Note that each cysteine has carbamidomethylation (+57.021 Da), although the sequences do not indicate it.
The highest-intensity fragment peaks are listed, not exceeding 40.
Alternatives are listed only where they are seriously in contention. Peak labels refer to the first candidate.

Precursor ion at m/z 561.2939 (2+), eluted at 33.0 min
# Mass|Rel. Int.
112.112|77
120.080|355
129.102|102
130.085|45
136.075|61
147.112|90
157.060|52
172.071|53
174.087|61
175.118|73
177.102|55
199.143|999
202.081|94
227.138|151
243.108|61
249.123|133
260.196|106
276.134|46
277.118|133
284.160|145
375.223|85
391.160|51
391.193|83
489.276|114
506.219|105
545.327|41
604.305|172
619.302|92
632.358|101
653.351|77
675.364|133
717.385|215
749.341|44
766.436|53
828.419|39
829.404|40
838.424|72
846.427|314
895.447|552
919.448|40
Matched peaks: y1 = 147.112 | y3 = 375.223 | y6 = 675.364 | y7 = 838.424 | y8 = 895.447 | b2 = 227.138 | b3 = 284.160 | b6 = 619.302 | y1-H2O = 129.102 | y1-NH3 = 130.085 | a2 = 199.143 | immonium Y = 136.075
Assignment: [Delta:H(2)C(2)]-SLGYATQEVK
Confidence: moderate
Observed mass: 1120.573 Da

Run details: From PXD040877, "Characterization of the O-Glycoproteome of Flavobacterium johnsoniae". Biological source: Flavobacterium johnsoniae UW101. Sample details: strain: UW101; extract: SDS-PAGE gel bands, trypsin digest. Peptides were generated by digestion with trypsin. Instrument for these spectra: Orbitrap Fusion Lumos.